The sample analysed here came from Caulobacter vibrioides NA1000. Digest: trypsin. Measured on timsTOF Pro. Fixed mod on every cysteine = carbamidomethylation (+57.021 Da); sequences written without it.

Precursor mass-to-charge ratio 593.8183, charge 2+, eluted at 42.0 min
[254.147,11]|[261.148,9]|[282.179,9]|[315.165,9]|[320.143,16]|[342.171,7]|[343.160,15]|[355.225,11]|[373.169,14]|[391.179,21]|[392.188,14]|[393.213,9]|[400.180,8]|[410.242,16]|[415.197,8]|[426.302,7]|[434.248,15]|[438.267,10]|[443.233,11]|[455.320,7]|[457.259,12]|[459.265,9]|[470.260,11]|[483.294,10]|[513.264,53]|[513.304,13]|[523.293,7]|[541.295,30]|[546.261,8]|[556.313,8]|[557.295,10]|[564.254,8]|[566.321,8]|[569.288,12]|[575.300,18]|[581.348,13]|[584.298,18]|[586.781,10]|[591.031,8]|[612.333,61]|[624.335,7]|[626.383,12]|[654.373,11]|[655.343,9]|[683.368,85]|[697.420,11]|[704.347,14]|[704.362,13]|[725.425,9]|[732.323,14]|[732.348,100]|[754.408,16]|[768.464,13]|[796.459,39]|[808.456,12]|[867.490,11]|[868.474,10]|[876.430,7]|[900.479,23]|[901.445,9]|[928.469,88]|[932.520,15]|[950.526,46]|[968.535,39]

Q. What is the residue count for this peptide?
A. The peptide has 13 residues.

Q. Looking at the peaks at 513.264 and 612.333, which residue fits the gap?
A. The observed gap, 99.069, agrees with the residue mass of valine (V), 99.068.

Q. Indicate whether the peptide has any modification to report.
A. Negative.

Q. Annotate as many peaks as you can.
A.
| m/z | ion |
|---|---|
| 315.165 | a4 |
| 320.143 | y3 |
| 343.160 | b4 |
| 373.169 | y4-H2O |
| 391.179 | y4 |
| 400.180 | b5 |
| 513.264 | b6 |
| 557.295 | y6-H2O |
| 575.300 | y6 |
| 612.333 | b7 |
| 683.368 | b8 |
| 796.459 | b9 |
| 867.490 | b10 |
| 950.526 | b11-H2O |
| 968.535 | b11 |

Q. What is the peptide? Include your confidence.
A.
1. AAAEGLVAIATAE (prob. 99%)

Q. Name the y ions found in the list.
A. y3, y4 and y6.

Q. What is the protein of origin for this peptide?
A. Elongation factor Ts (tsf, B8GWS2), residues 56 to 68.